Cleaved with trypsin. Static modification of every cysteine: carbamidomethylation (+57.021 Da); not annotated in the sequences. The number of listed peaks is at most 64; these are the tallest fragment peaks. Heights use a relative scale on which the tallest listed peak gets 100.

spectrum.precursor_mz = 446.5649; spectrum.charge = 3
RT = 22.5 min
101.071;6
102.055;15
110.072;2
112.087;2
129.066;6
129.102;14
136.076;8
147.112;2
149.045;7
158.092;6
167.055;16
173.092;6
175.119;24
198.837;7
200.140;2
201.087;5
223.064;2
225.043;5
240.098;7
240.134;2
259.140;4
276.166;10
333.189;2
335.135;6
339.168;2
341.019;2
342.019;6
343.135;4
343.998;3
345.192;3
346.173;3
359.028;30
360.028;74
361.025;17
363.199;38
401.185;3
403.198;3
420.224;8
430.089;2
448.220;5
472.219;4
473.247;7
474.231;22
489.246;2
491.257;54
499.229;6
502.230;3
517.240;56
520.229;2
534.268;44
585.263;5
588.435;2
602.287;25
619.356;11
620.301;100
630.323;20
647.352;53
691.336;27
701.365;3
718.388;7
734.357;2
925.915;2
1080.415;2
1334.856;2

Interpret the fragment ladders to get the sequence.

Neutral mass 1336.673 Da (precursor m/z 446.5649, 3+).

y fragments, read from the C-terminus, starting with one water and one proton (19.018):
y1 175.119: +156.101 = R
y2 276.166: +101.047 = T
y4 491.257: +215.091 = tentatively N + T, or Q + S, order unknown
y5 620.301: +129.044 = E
y6 691.336: +71.035 = A
Step from the final y ion to the whole peptide (MH+): 646.34 = a gap of unknown composition

The b series is read from the N-terminus and starts from a proton (1.007):
b2 200.140: +199.133 = tentatively A + K, order unknown
b3 363.199: +163.059 = Y
b4 420.224: +57.025 = G
b5 534.268: +114.044 = N
b6 647.352: +113.084 = L/I
b7 718.388: +71.036 = A

So far the sequence reads <199.133>YGNLAE<215.091>TR, with masses in place of the unread parts. L = Leu or Ile.

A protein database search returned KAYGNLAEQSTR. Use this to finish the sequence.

- KA: calculated 199.132, observed 199.133
- QS: calculated 215.091, observed 215.091
The peptide's calculated mass is 1336.674 Da.

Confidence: confident, 99%
Ions assigned: 175.119 = y1; 276.166 = y2; 491.257 = y4; 620.301 = y5; 691.336 = y6; 346.173 = y6++; 200.140 = b2; 363.199 = b3; 420.224 = b4; 534.268 = b5; 647.352 = b6; 718.388 = b7; 158.092 = y1-NH3; 259.140 = y2-NH3; 473.247 = y4-H2O; 474.231 = y4-NH3; 602.287 = y5-H2O; 345.192 = b3-H2O; 403.198 = b4-NH3; 517.240 = b5-NH3; 630.323 = b6-NH3; 701.365 = b7-NH3; 619.356 = a6; 173.092 = int AE-CO; 201.087 = int AE; 335.135 = int YGN; 448.220 = int YGNL; 101.071 = imm(Q); 102.055 = imm(E); 112.087 = imm(R-NH3); 136.076 = imm(Y)